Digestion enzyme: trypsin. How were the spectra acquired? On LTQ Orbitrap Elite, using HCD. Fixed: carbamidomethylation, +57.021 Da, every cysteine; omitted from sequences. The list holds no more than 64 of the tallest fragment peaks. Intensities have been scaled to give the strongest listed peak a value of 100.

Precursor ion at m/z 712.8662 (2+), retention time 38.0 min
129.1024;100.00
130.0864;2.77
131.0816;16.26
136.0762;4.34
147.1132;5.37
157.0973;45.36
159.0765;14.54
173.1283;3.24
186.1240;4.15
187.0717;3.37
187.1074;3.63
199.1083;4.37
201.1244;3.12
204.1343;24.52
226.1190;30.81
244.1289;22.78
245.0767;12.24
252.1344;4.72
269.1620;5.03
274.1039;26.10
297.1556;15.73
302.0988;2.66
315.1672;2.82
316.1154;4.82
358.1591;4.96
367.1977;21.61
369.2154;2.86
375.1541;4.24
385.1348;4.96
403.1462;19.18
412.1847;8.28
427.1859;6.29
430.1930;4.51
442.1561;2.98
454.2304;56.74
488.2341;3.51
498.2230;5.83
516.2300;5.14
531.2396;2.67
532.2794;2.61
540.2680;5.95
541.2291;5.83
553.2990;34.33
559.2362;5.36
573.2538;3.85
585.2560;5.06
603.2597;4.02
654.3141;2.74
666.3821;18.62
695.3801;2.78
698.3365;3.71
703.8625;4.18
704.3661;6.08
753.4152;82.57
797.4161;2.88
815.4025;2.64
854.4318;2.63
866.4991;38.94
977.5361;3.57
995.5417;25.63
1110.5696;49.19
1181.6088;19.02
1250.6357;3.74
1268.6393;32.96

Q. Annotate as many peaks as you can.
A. {"129.1024": "a2", "130.0864": "y1-NH3", "131.0816": "SA-CO internal", "136.0762": "imm. Y", "147.1132": "y1", "157.0973": "b2", "159.0765": "SA internal", "173.1283": "IS-CO internal", "186.1240": "y2-H2O", "187.0717": "AD internal", "187.1074": "y2-NH3", "201.1244": "IS internal", "204.1343": "y2", "226.1190": "b3-H2O", "244.1289": "b3", "245.0767": "DQ[+0.9840] internal", "274.1039": "SAD internal", "297.1556": "b4-H2O", "315.1672": "b4", "316.1154": "ADQ[+0.9840] internal", "358.1591": "DQ[+0.9840]I internal", "367.1977": "y3", "403.1462": "SADQ[+0.9840] internal", "412.1847": "b5-H2O", "430.1930": "b5", "454.2304": "y4", "531.2396": "a6", "541.2291": "b6-H2O", "553.2990": "y5", "559.2362": "b6", "654.3141": "b7-H2O", "666.3821": "y6", "703.8625": "p-H2O^2", "704.3661": "p-H2O^2 M+1", "753.4152": "y7", "854.4318": "b9-H2O", "866.4991": "y8", "977.5361": "y9-H2O", "995.5417": "y9", "1110.5696": "y10", "1181.6088": "y11", "1250.6357": "y12-H2O", "1268.6393": "y12"}

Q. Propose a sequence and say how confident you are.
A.
- GVSADQ[+0.9840]ISIVSYGK | 99%

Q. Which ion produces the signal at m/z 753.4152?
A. That's y7 at m/z 753.4152, in other words the last 7 residues (SIVSYGK), charge 1+.